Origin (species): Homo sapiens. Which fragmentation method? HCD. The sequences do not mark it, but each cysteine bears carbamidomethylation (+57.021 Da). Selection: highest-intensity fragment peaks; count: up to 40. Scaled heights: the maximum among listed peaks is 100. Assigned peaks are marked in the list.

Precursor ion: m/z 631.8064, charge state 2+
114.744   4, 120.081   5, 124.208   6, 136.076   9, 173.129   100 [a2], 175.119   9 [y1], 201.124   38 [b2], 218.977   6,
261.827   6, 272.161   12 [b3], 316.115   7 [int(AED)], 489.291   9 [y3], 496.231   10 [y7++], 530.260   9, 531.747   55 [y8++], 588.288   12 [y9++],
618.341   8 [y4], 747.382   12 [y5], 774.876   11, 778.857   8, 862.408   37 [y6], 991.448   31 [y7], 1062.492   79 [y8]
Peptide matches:
- SIAEDEEWKR, probability 50%
- SLAEDEEWKR, probability 50%
Observed mass: 1261.598 Da